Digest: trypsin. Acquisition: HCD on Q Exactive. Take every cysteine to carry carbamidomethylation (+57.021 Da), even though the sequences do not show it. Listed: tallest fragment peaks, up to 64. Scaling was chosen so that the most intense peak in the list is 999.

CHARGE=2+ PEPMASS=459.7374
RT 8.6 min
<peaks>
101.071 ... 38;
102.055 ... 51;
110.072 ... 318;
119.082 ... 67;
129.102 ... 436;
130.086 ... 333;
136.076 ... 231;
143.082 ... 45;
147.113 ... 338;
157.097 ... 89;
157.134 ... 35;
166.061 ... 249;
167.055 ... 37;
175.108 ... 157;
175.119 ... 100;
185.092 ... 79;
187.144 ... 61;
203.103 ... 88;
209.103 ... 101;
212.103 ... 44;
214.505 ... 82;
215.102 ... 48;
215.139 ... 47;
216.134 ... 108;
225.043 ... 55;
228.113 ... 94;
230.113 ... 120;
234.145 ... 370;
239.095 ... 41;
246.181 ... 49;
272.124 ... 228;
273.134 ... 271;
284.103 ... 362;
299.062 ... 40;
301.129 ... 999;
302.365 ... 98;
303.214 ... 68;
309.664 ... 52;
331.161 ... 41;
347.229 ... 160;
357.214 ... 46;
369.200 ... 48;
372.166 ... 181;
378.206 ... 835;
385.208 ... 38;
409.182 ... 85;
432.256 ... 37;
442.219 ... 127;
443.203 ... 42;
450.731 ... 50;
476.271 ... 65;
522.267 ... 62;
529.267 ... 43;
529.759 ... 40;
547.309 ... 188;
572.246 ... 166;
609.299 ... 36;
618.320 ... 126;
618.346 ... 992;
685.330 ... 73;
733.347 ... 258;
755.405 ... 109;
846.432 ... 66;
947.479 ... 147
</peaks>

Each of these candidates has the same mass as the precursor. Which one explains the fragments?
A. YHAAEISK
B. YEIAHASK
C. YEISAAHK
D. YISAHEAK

Best fit: A
The b and y ions that match come to 13 for A, 5 for B, 3 for C and 3 for D.

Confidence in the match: confident, 99%
Peaks accounted for:
102.055  immonium E
110.072  immonium H
129.102  y1-H2O
130.086  y1-NH3
136.076  immonium Y
143.082  int. AA
147.113  y1
209.103  int. HA
216.134  y2-H2O
234.145  y2
272.124  int. AAE
273.134  a2
301.129  b2
347.229  y3
369.200  y7-H2O^2+
372.166  b3
378.206  y7^2+
385.208  int. AAEI
409.182  int. HAAE
443.203  b4
450.731  p-H2O^2+
476.271  y4
547.309  y5
572.246  b5
618.346  y6
685.330  b6
755.405  y7